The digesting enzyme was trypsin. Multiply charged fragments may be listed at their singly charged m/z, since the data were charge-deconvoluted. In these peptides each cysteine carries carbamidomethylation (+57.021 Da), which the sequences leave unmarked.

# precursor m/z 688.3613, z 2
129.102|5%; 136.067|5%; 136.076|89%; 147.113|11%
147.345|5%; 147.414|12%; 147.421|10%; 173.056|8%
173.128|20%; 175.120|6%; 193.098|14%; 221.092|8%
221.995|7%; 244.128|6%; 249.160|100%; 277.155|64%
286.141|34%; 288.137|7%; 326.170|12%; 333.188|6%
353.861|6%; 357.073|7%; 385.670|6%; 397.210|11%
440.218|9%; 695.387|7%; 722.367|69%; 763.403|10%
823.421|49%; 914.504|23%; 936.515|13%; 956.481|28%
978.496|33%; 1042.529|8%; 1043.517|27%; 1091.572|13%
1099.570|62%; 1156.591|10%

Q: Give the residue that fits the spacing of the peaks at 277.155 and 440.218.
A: Spacing 163.063 -> tyrosine (Y), residue mass 163.063.

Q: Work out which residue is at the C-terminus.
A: That is lysine (K).

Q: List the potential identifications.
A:
* YLYLTPEVYSK - 99%

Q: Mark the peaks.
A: 249.160 (a2) | 136.076 (imm(Y)) | 722.367 (y6) | 277.155 (b2) | 1099.570 (y9) | 823.421 (y7) | 936.515 (y8) | 326.170 (PEV internal) | 397.210 (y3) | 147.113 (y1) | 440.218 (b3) | 129.102 (y1-H2O)

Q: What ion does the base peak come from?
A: Peak at m/z 249.160, assigned a2: the first 2 residues (YL), charge 1+, minus CO.